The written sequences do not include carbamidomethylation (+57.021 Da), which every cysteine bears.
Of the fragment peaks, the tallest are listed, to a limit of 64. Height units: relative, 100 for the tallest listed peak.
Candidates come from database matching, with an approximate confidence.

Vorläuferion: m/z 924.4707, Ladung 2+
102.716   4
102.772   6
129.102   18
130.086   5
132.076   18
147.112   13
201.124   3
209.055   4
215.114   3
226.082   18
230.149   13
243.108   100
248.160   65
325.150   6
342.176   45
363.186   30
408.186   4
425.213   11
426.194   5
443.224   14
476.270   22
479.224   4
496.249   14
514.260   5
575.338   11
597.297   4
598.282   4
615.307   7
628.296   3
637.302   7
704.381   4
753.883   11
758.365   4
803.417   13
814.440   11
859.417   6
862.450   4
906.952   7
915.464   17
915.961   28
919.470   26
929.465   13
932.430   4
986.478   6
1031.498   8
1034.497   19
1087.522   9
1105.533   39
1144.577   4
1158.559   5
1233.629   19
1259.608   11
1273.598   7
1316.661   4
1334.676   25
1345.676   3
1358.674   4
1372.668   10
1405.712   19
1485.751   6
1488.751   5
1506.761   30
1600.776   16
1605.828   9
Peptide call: NQVTATKADGGTQ[Deamidated]VIDTK
Certainty: 0.99
Formula: C76H130N22O31; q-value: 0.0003; Species: Homo sapiens; Precursor neutral mass: 1846.927 Da
Labelled peaks:
102.716   4 [unassigned]
102.772   6 [unassigned]
129.102   18 [y1-H2O+]
130.086   5 [y1-NH3+]
132.076   18 [unassigned]
147.112   13 [y1+]
201.124   3 [int. VT]
209.055   4 [unassigned]
215.114   3 [a2+]
226.082   18 [b2-NH3+]
230.149   13 [y2-H2O+]
243.108   100 [b2+]
248.160   65 [y2+]
325.150   6 [b3-NH3+]
342.176   45 [b3+]
363.186   30 [y3+]
408.186   4 [unassigned]
425.213   11 [b4-H2O+]
426.194   5 [b4-NH3+]
443.224   14 [b4+]
476.270   22 [y4+]
479.224   4 [unassigned]
496.249   14 [b5-H2O+]
514.260   5 [b5+]
575.338   11 [y5+]
597.297   4 [b6-H2O+]
598.282   4 [b6-NH3+]
615.307   7 [b6+]
628.296   3 [b13-H2O++]
637.302   7 [b13++]
704.381   4 [y6+]
753.883   11 [y15++]
758.365   4 [unassigned]
803.417   13 [y16++]
814.440   11 [b8+]
859.417   6 [unassigned]
862.450   4 [y8+]
906.952   7 [unassigned]
915.464   17 [p-H2O++]
915.961   28 [p-NH3++]
919.470   26 [y9+]
929.465   13 [b9+]
932.430   4 [unassigned]
986.478   6 [b10+]
1031.498   8 [unassigned]
1034.497   19 [y10+]
1087.522   9 [y11-H2O+]
1105.533   39 [y11+]
1144.577   4 [unassigned]
1158.559   5 [unassigned]
1233.629   19 [y12+]
1259.608   11 [unassigned]
1273.598   7 [b13+]
1316.661   4 [y13-H2O+]
1334.676   25 [y13+]
1345.676   3 [unassigned]
1358.674   4 [unassigned]
1372.668   10 [b14+]
1405.712   19 [y14+]
1485.751   6 [b15+]
1488.751   5 [y15-H2O+]
1506.761   30 [y15+]
1600.776   16 [b16+]
1605.828   9 [y16+]

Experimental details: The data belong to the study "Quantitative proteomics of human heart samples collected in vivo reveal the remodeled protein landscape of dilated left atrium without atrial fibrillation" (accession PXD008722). Species: Homo sapiens. Recorded for this sample: material: right atrium biopsy; clinical group: mitral valve regurgitation; fraction: 12. Digestion: trypsin. Precursors were fragmented using HCD; instrument: Q Exactive.